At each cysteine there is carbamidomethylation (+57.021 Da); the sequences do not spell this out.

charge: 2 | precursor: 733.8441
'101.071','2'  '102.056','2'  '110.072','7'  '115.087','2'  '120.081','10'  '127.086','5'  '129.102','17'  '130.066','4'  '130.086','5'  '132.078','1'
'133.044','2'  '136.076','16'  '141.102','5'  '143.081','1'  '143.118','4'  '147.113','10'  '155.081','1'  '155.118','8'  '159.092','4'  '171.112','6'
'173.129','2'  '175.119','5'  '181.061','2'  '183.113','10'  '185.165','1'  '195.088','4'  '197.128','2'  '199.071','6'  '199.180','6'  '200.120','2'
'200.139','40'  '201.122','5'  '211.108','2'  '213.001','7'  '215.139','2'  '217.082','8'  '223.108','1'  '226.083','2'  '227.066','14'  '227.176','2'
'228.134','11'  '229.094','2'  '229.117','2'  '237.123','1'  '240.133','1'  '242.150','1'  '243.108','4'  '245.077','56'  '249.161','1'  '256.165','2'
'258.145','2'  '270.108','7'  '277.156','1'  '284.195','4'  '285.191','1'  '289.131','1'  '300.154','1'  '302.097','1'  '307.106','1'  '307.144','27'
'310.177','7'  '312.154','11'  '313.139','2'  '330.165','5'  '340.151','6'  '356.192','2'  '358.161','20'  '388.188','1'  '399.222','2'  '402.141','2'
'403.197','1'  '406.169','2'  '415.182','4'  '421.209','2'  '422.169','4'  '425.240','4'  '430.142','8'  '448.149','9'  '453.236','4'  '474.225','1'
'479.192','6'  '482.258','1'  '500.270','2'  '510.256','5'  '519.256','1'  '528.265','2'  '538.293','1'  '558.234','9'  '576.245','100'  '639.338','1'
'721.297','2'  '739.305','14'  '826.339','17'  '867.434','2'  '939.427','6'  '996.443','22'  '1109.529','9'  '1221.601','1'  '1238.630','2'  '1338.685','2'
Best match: EDILGLSYPGDCK
P(correct): 0.80
Next best: EDLLGLSYPGDCK (0.15)
Measured neutral mass: 1465.674 Da
Peak labels under the best match:
- a1, 102.056
- internal-PG-CO, 127.086
- y1-H2O, 129.102
- y1-NH3, 130.086
- imm. C(cam), 133.044
- imm. Y, 136.076
- internal-LG-CO, 143.118
- y1, 147.113
- internal-PG, 155.081
- internal-LG, 171.112
- internal-LS-CO, 173.129
- internal-LS-H2O, 183.113
- internal-IL-CO, 199.180
- internal-LS, 201.122
- a2, 217.082
- b2-H2O, 227.066
- internal-IL, 227.176
- internal-DI, 229.117
- internal-GLS-H2O, 240.133
- b2, 245.077
- internal-GLS, 258.145
- internal-PGD, 270.108
- internal-ILG, 284.195
- y2-H2O, 289.131
- y2, 307.144
- a3, 330.165
- b3-H2O, 340.151
- b3, 358.161
- internal-DILG, 399.222
- internal-GLSY, 421.209
- y3, 422.169
- internal-PGDC, 430.142
- b4-H2O, 453.236
- y4, 479.192
- a5, 500.270
- b5-H2O, 510.256
- b5, 528.265
- y5-H2O, 558.234
- y5, 576.245
- y6-H2O, 721.297
- y6, 739.305
- y7, 826.339
- y8, 939.427
- y9, 996.443
- y10, 1109.529

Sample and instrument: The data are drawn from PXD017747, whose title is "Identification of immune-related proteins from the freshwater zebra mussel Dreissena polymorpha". Organism: Dreissena polymorpha. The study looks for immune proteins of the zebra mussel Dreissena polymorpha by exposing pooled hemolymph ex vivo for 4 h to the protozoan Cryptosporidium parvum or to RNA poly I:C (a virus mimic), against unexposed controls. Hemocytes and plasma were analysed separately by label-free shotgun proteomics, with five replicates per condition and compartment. enzyme=trypsin. Tandem mass spectra were obtained on Q Exactive HF.